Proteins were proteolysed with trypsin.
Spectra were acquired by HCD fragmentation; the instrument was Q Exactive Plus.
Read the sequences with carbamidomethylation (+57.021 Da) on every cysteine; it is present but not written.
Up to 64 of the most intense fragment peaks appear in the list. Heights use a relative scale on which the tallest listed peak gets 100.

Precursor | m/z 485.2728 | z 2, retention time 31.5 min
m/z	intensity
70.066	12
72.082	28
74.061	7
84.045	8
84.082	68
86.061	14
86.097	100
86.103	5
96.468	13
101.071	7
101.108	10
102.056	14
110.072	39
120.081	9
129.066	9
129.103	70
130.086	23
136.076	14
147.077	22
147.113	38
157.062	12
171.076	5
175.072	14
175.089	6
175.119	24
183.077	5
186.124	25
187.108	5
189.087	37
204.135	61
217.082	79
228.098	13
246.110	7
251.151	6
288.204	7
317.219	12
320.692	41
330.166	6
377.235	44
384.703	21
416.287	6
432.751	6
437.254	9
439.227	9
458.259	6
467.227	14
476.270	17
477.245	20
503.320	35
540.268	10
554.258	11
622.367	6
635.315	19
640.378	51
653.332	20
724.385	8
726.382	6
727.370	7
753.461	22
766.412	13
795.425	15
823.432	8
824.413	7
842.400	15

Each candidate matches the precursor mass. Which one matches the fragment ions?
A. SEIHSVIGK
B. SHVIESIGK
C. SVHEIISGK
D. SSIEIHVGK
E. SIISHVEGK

A, i.e. SEIHSVIGK.

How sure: 0.99
Explained peaks:
ion	m/z
imm. V	72.082
imm. E-18	84.045
imm. K-17	84.082
imm. L/I	86.097
imm. K	101.108
imm. E	102.056
imm. H	110.072
y1-18	129.103
y1-17	130.086
y1	147.113
y2-18	186.124
y2-17	187.108
a2	189.087
y2	204.135
b2	217.082
int(IH)	251.151
y3	317.219
y6^2	320.692
b3	330.166
y7^2	377.235
y4	416.287
y8-18^2	432.751
int(IHSV)	437.254
a4	439.227
b4	467.227
parent-18^2	476.270
y5	503.320
b5	554.258
y6-18	622.367
b6-18	635.315
y6	640.378
b6	653.332
y7	753.461
b7	766.412
b8	823.432